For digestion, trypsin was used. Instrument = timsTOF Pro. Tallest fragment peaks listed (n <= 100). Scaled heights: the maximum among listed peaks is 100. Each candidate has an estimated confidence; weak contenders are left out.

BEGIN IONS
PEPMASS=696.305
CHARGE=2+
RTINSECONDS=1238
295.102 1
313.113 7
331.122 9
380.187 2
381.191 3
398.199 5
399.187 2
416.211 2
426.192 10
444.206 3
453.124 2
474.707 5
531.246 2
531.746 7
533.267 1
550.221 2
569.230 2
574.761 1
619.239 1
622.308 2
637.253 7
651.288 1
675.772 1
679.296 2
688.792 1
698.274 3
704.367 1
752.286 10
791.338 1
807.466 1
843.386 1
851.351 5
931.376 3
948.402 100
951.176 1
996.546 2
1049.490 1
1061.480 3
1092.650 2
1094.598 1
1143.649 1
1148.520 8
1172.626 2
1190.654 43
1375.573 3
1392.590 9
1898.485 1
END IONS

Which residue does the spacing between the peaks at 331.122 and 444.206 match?
A difference of 113.084 is observed; it matches leucine or isoleucine (L/I), residue mass 113.084.

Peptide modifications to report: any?
No reportable modification.

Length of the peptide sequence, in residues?
The peptide is 12 residues long.

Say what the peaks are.
550.221 (y(4)), 637.253 (y(5)), 752.286 (y(6)), 851.351 (y(7)), 948.402 (y(8)), 474.707 (y(8) 2+), 1061.480 (y(9)), 531.246 (y(9) 2+), 1148.520 (y(10)), 574.761 (y(10) 2+), 331.122 (b(3)), 444.206 (b(4)), 619.239 (y(5)-H2O), 931.376 (y(8)-NH3), 313.113 (b(3)-H2O), 426.192 (b(4)-H2O), 622.308 (b(6)-H2O), 416.211 (a(4)), 399.187 (int(PVDS))

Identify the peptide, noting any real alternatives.
ENSLPVDSDEMR
How sure: 0.99
Alternative assignments: none close

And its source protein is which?
Cyanide hydratase (PDIGIT_LOCUS6106, A0A9W4UBP4), residues 73 to 84.

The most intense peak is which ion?
For m/z 948.402, the assignment is y(8): the last 8 residues (PVDSDEMR), charge 1+.